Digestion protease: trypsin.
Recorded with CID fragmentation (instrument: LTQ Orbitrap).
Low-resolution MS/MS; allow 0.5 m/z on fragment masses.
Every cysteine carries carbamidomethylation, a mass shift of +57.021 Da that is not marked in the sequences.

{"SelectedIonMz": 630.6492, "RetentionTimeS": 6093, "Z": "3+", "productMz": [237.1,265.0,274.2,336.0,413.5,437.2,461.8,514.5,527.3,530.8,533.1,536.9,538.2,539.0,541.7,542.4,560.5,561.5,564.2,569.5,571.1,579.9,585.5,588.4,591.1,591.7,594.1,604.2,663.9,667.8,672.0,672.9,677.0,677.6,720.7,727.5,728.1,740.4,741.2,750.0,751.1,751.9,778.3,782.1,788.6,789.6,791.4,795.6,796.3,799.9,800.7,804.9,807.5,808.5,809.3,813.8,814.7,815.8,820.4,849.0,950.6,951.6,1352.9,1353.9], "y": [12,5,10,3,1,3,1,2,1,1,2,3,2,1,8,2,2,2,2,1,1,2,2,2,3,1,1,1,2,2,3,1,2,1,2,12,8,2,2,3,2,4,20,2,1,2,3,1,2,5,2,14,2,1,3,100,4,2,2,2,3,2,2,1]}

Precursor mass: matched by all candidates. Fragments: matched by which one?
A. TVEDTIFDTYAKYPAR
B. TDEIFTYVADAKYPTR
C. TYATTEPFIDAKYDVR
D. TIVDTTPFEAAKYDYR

Answer: C
b and y ions with a match: 2 for A, 3 for B, 14 for C and 3 for D.

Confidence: 98%
Explained peaks: 274.2: y2 +VR; 1352.9: y11; 727.5: y12^2+ +T; 778.3: y13^2+ +T; 813.8: y14^2+ +A; 265.0: b2 +TY; 336.0: b3 +A; 437.2: b4 +T; 751.9: b13^2+; 809.3: b14^2+ +D; 799.9: b14-H2O^2+; 237.1: a2; 804.9: y14-H2O^2+ or y14-NH3^2+; 1353.9: y11 isotope